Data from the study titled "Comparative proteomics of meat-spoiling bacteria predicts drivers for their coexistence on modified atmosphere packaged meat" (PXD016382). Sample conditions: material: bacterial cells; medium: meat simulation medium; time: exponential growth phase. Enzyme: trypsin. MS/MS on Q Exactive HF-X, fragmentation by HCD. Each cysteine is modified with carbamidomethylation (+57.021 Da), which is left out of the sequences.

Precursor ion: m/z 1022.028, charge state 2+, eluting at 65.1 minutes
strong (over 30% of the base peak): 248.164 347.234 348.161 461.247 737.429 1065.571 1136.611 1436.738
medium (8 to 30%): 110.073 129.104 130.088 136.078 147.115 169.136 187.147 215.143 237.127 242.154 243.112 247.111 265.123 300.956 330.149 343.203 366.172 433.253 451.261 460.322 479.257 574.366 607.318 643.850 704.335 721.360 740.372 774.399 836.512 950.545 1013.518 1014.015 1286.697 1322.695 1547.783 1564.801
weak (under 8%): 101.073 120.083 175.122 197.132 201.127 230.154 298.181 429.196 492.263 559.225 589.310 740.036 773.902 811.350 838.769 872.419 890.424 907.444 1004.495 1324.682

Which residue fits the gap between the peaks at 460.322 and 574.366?
The observed gap, 114.044, agrees with the residue mass of asparagine (N), 114.043.

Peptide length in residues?
It contains 17 residues.

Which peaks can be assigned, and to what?
147.12 = y1 +K, 248.16 = y2 +T, 347.23 = y3 +V, 460.32 = y4 +L, 574.37 = y5 +N, 737.43 = y6 +Y, 950.55 = y8 +NV, 1065.57 = y9 +N(deam), 1136.61 = y10 +A, 1322.70 = y11 +W, 1436.74 = y12 +N, 1564.80 = y13 +Q, 265.12 = b2 +YT, 366.17 = b3 +T, 479.26 = b4 +I, 607.32 = b5 +Q, 721.36 = b6 +N, 907.44 = b7 +W, 129.10 = y1-18, 130.09 = y1-17, 230.15 = y2-18, 1547.78 = y13-17, 773.90 = y13-18^2+, 247.11 = b2-18, 348.16 = b3-18, 461.25 = b4-18, 589.31 = b5-18, 704.34 = b6-17, 890.42 = b7-17, 237.13 = a2, 451.26 = a4, 1013.52 = p-17^2+, 187.15 = internal TI-28, 197.13 = internal TI-18, 201.13 = internal VT, 215.14 = internal TI, 242.15 = internal IQ, 243.11 = internal QN, 343.20 = internal TIQ, 429.20 = internal QNW, 101.07 = Imm-Q, 136.08 = Imm-Y, 774.40 = y13-18^2+ M+1, 1014.02 = p-17^2+ M+1

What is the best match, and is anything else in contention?
YTTIQNWAN(deam)NVYNLVTK - highly likely

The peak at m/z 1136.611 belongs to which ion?
m/z 1136.611 represents y10, namely the last 10 residues (ANNVYNLVTK), charge 1+.

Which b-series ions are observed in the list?
b2, b3, b4, b5, b6 and b7.

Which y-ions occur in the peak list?
y1, y2, y3, y4, y5, y6, y8, y9, y10, y11, y12 and y13.

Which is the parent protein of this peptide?
Fe-S cluster assembly protein SufB (sufB, A0A1D2KL64, Brochothrix thermosphacta), residues 258 to 274.